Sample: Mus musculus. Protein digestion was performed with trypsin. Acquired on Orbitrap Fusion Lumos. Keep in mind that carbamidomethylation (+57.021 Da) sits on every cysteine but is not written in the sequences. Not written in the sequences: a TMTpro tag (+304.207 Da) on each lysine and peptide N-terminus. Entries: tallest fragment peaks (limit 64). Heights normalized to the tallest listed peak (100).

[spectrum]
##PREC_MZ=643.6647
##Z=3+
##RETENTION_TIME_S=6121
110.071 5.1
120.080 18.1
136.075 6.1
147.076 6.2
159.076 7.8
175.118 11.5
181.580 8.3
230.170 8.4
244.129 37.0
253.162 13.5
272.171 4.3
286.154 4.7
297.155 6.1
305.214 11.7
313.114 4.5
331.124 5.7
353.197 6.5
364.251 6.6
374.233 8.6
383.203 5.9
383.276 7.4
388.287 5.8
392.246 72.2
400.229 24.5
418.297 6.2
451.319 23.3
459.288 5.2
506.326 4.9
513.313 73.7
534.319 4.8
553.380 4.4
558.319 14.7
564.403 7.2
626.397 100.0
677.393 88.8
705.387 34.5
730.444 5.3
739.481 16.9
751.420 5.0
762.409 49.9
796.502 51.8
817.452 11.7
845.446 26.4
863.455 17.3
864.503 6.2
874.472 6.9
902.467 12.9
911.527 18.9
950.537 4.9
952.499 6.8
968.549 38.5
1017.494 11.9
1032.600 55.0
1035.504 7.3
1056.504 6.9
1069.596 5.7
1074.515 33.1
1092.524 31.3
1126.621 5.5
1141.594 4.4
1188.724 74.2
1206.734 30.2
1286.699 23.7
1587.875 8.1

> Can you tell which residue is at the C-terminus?
Glutamine, written Q.

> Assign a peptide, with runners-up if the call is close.
SPS(ph)FGTGDGLLLRPQ, 95%

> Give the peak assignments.
626.397 y_5, 513.313 y_4, 392.246 b_1, 796.502 y_7, 762.409 b_5-H3PO4, 968.549 y_9, 244.129 y_2, 705.387 b_4-H3PO4, 1092.524 b_9-H3PO4, 400.229 y_3, 911.527 y_8, 120.080 imm F, 863.455 b_6-H3PO4, 739.481 y_6, 558.319 b_3-H3PO4, 305.214 tag ion, 1587.875 b_13-H3PO4, 159.076 int GT, 383.276 int LLR, 1035.504 b_8-H3PO4, 364.251 a_1, 147.076 y_1, 383.203 y_3-NH3, 331.124 int GTGD, 1069.596 y_10, 1126.621 y_11, 950.537 y_9-H2O

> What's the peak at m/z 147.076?
m/z 147.076 is assigned as y_1, that is, the last residue (Q), charge 1+.

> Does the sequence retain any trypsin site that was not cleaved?
Count: 0.

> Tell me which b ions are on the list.
b1.

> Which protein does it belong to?
Rho guanine nucleotide exchange factor 17 (Arhgef17, Q80U35), residues 412 to 426.